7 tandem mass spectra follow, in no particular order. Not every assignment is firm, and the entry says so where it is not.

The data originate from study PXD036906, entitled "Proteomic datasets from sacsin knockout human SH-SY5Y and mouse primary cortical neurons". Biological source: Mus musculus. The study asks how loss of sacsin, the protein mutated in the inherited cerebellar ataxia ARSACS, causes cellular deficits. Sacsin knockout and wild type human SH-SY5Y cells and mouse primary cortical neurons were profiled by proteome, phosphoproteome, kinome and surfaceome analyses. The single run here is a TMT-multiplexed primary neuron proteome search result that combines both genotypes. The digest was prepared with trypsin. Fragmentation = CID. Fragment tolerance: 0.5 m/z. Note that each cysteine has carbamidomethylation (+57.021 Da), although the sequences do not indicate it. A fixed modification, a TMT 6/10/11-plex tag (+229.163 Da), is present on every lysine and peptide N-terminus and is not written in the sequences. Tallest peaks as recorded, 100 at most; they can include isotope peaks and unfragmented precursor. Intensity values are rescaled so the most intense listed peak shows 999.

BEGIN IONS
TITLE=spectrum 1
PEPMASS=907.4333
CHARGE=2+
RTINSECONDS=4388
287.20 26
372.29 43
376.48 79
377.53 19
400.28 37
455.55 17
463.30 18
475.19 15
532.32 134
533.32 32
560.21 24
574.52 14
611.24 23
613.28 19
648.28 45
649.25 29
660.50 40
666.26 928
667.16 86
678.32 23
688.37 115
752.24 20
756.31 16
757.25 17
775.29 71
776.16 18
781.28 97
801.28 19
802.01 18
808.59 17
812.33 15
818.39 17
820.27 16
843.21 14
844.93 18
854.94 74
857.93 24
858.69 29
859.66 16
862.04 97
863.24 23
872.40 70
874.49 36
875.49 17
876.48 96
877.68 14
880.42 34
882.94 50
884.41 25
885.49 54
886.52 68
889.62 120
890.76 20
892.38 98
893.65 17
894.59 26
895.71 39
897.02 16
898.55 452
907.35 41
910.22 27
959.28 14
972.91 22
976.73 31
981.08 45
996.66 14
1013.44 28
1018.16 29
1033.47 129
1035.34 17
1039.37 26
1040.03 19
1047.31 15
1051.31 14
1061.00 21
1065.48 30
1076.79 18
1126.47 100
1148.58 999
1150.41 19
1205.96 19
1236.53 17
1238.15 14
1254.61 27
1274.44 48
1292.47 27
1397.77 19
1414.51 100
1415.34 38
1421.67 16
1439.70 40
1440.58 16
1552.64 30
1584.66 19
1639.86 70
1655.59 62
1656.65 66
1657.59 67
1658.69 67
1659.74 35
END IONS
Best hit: GICQSEEN[+0.9840]GSFLSR
Probability correct: 99%
Alternative assignments: none close
Mass error: +0.3 ppm; Protein: DENN domain-containing protein 10 (Dennd10, Q9D8N2)
Matched peaks: 666.26 y6+, 781.28 y7+, 1039.37 y9+, 1126.47 y10+, 1254.61 y11+, 1414.51 y12+, 287.20 b1+, 400.28 b2+, 560.21 b3+, 688.37 b4+, 775.29 b5+, 1033.47 b7+, 1148.58 b8+, 1292.47 b10+, 1439.70 b11+, 1552.64 b12+, 1639.86 b13+, 648.28 y6-H2O+, 892.38 y8-H2O+, 886.52 b6-H2O+, 1274.44 b10-H2O+, 372.29 a2+, 532.32 a3+, 876.48 a6+, 898.55 prec-H2O++, 667.16 y6+ M+1, 776.16 b5+ M+1, 1415.34 y12+ M+1, 1440.58 b11+ M+1

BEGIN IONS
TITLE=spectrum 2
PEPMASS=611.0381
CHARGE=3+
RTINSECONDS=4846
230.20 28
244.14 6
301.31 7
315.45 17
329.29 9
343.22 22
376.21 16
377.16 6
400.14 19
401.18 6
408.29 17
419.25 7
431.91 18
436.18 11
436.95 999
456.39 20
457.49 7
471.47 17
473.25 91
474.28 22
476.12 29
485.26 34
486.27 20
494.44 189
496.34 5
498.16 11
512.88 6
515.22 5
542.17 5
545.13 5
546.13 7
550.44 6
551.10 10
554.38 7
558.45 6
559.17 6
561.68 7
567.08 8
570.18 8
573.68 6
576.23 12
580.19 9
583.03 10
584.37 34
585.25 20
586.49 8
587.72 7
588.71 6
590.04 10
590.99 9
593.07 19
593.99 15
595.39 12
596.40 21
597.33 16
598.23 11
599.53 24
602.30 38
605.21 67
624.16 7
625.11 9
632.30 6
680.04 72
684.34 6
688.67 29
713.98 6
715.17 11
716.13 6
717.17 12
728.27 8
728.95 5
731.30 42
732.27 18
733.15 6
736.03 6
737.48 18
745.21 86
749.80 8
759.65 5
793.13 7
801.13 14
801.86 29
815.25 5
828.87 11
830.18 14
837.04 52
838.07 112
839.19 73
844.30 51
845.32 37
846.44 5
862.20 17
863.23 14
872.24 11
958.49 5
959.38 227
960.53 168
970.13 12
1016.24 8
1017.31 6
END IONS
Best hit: ILQFIN[+0.9840]GWRPK
Probability correct: 99%
Alternative assignments: none close
Mass error: +0.2 ppm; Protein: GRB2-associated and regulator of MAPK protein (Garem1, Q3UFT3)
Matched peaks: 473.25 y2+, 436.95 y5++, 494.44 y6++, 745.21 y10++, 343.22 b1+, 584.37 b3+, 731.30 b4+, 844.30 b5+, 959.38 b6+, 605.21 prec-H2O+++, 474.28 y2+ M+1, 732.27 b4+ M+1, 960.53 b6+ M+1

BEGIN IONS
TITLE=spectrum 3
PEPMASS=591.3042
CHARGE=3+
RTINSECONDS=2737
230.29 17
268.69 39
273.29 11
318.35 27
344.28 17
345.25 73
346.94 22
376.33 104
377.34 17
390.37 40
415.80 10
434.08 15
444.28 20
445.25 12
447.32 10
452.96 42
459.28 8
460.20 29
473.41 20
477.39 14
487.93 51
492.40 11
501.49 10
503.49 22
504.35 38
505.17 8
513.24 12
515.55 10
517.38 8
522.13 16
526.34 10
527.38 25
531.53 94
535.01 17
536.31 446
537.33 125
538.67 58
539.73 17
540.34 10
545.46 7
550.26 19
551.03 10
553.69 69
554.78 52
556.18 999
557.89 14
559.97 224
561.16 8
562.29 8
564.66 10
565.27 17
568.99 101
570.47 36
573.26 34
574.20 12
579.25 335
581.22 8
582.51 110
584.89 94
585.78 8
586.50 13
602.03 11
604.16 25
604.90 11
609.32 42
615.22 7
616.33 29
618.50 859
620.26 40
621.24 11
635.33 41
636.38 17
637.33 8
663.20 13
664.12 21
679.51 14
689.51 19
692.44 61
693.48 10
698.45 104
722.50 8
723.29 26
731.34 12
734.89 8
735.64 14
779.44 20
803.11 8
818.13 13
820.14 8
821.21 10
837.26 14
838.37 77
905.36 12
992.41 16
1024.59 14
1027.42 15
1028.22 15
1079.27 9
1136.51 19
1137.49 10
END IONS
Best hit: ESAVDSSSSGVCK via the M+1 peak
Probability correct: 99%
Alternative assignments: none close
Matched peaks: 376.33 y1+, 536.31 y2+, 268.69 y2++, 635.33 y3+, 318.35 y3++, 692.44 y4+, 346.94 y4++, 779.44 y5+, 390.37 y5++, 616.33 b4+, 568.99 b10++, 618.50 b11++, 698.45 b12++, 444.28 b7-H2O++, 487.93 b8-H2O++, 531.53 b9-H2O++, 559.97 b10-H2O++, 609.32 b11-H2O++, 584.89 prec-H2O+++, 377.34 y1+ M+1, 537.33 y2+ M+1, 636.38 y3+ M+1, 693.48 y4+ M+1

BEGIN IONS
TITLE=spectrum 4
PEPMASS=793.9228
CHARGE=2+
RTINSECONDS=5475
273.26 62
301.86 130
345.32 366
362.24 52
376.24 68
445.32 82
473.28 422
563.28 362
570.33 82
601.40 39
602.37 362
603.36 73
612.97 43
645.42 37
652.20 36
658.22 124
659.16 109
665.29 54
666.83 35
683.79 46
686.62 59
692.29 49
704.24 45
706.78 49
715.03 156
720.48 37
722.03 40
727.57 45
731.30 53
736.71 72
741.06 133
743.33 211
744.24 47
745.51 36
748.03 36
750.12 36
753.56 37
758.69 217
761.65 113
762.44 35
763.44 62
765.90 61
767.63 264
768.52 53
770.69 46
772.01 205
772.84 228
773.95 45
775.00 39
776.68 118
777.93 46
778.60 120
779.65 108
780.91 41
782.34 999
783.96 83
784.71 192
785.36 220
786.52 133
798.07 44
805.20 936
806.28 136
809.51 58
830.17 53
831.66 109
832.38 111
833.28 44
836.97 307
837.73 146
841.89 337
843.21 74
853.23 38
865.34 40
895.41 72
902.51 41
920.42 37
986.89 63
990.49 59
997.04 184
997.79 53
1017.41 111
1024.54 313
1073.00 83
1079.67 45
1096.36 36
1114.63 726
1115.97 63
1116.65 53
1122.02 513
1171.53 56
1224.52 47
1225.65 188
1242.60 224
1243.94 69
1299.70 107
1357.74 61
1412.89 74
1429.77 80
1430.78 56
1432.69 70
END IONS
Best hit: DQPPDIEFQIR
Probability correct: 99%
Alternative assignments: none close
Mass error: +0.5 ppm; Protein: Dynamin-1 (Dnm1, P39053)
Matched peaks: 563.28 y4+, 692.29 y5+, 920.42 y7+, 1017.41 y8+, 1114.63 y9+, 1242.60 y10+, 345.32 b1+, 473.28 b2+, 570.33 b3+, 782.34 b5+, 895.41 b6+, 1024.54 b7+, 1171.53 b8+, 1299.70 b9+, 902.51 y7-H2O+, 1225.65 y10-NH3+, 445.32 a2+, 784.71 prec-H2O++

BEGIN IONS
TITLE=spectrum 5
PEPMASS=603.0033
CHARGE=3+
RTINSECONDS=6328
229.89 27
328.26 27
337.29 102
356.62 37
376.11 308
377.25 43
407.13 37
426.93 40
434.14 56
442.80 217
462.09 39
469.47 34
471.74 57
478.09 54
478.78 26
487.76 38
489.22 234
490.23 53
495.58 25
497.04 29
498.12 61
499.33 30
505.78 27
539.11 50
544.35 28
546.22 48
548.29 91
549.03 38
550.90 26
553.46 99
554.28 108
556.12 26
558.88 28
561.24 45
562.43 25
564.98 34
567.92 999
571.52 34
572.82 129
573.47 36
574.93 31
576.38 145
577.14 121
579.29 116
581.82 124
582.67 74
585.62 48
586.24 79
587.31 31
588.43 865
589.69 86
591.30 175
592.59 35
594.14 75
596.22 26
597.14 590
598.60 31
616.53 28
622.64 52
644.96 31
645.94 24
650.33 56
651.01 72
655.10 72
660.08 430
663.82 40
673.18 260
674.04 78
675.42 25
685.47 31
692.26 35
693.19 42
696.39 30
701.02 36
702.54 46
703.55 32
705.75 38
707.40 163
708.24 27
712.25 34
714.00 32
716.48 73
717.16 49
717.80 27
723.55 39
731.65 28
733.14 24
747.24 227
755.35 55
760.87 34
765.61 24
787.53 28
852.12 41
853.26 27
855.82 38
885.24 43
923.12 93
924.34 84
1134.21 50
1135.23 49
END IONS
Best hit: not identified

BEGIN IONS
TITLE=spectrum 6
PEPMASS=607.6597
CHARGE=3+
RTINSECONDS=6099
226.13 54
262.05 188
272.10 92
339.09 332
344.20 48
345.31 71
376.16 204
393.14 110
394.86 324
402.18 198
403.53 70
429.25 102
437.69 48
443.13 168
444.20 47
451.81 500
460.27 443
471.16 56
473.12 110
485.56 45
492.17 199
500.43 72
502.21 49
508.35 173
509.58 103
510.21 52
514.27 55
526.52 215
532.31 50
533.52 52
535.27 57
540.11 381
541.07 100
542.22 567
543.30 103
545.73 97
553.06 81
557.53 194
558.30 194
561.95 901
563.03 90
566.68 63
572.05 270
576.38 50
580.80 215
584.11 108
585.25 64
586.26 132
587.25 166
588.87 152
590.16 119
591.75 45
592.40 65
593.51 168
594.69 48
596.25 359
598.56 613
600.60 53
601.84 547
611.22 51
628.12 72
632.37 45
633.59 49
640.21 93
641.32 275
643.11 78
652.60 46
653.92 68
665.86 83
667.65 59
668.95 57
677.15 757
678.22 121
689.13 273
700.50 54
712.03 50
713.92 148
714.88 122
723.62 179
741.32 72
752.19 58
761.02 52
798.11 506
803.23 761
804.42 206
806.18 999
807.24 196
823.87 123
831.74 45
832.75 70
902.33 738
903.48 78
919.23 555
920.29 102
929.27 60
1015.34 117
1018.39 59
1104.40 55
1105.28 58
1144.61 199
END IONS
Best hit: NVVFNVIEHFW[+31.9898]R
Probability correct: 90%
Alternative assignments: none close
Mass error: +0.0 ppm; Protein: Synaptosomal-associated protein 47 (Snap47, Q8R570)
Matched peaks: 393.14 y2+, 540.11 y3+, 677.15 y4+, 339.09 y4++, 806.18 y5+, 403.53 y5++, 919.23 y6+, 460.27 y6++, 1018.39 y7+, 566.68 y8++, 640.21 y9++, 443.13 b2+, 542.22 b3+, 803.23 b5+, 902.33 b6+, 451.81 b6++, 1015.34 b7+, 508.35 b7++, 1144.61 b8+, 641.32 b9++, 823.87 b11++, 514.27 a3+, 601.84 prec-H2O+++, 444.20 b2+ M+1, 541.07 y3+ M+1, 543.30 b3+ M+1, 678.22 y4+ M+1, 804.42 b5+ M+1, 807.24 y5+ M+1, 903.48 b6+ M+1, 920.29 y6+ M+1

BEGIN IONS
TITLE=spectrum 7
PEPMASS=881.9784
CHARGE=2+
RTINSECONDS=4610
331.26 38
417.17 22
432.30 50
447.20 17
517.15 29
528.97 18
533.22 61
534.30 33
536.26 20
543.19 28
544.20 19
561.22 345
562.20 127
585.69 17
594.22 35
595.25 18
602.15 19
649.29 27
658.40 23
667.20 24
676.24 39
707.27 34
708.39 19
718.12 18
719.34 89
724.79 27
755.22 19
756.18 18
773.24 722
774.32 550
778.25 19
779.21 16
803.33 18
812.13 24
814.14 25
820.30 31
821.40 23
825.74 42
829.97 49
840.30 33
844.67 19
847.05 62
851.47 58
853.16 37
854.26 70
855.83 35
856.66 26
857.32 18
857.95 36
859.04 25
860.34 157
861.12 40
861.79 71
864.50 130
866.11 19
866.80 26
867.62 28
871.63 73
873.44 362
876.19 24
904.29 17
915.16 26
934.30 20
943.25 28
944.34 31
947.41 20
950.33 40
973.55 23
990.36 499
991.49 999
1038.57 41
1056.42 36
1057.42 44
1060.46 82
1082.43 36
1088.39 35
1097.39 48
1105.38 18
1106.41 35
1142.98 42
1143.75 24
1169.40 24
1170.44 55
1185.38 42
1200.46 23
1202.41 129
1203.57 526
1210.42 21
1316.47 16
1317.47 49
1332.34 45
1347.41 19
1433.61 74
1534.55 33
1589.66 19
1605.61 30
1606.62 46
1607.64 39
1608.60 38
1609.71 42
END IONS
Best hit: TTEPN[+0.9840]GLLLFSQGR
Probability correct: 99%
Alternative assignments: none close
Mass error: -2.4 ppm
Matched peaks: 594.22 y5+, 707.27 y6+, 820.30 y7+, 990.36 y9+, 1202.41 y11+, 331.26 b1+, 432.30 b2+, 561.22 b3+, 658.40 b4+, 773.24 b5+, 943.25 b7+, 1056.42 b8+, 1169.40 b9+, 1088.39 y10-NH3+, 1185.38 y11-NH3+, 543.19 b3-H2O+, 812.13 b6-H2O+, 533.22 a3+, 562.20 b3+ M+1, 595.25 y5+ M+1, 708.39 y6+ M+1